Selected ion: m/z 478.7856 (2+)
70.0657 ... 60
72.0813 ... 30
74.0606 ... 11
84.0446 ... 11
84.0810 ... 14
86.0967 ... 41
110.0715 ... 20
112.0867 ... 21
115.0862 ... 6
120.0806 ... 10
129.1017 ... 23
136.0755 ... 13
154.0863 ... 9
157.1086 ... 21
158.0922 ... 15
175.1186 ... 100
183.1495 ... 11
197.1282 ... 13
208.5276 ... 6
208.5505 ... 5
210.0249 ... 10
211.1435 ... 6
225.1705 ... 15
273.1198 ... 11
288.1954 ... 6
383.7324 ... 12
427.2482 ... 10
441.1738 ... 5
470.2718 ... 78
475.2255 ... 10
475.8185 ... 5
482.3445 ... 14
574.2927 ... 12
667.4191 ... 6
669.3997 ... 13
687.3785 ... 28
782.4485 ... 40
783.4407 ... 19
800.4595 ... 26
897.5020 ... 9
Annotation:
* 175.1186 = y1 +R
* 475.2255 = y4 +GQD
* 574.2927 = y5 +V
* 687.3785 = y6 +I
* 800.4595 = y7 +I
* 482.3445 = b4
* 667.4191 = b6 +GQ
* 782.4485 = b7 +D
* 157.1086 = y1-H2O
* 158.0922 = y1-NH3
* 273.1198 = y2-NH3
* 783.4407 = y7-NH3
* 470.2718 = precursor-NH3^2
* 72.0813 = imm(V)
* 84.0446 = imm(Q-NH3)
* 86.0967 = imm(L/I)
* 112.0867 = imm(R-NH3)
Possible identities:
1. RIIVGQDR | 99%
Chemical formula: C40H73N15O12
Precursor error: +0.3 ppm
Bonds covered: 6 of 7
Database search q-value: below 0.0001

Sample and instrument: The sample material stems from Amycolatopsis mediterranei S699. Sample details: material: cells. enzyme=trypsin. The experiment used Q Exactive as its mass spectrometer.